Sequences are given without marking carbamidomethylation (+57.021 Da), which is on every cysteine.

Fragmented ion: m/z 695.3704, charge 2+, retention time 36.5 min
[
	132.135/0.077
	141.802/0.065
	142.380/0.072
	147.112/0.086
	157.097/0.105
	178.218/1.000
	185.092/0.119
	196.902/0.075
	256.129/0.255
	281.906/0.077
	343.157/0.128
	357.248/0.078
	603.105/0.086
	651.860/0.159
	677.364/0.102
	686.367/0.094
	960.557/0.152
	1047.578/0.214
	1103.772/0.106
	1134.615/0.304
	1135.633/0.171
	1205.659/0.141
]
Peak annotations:
147.11	y1 +K
960.56	y8
1047.58	y9 +S
1134.62	y10 +S
1205.66	y11 +A
651.86	y12++ +P
185.09	b2 +SP
256.13	b3 +A
343.16	b4 +S
157.10	a2
686.37	p-H2O++
Suggested sequence: SPASSSSK(gg)NLAVK, probability 95%
Modified residues: a diglycine remnant of ubiquitin on K8
Molecular formula: C57H100N18O22
Intensity explained: 48%
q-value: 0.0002
Protein's organism: Homo sapiens
Observed mass: 1388.726 Da

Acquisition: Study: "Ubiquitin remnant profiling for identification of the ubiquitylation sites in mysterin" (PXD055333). The sample derives from Homo sapiens. Recorded for this sample: strain: HEK293T; material: cells; genotype: mysterin RZ finger mutant (H4509A) overexpression; extract: K-ε-GG ubiquitin remnant peptide enrichment. The sample was digested using trypsin. Setup: Orbitrap Fusion Lumos, HCD.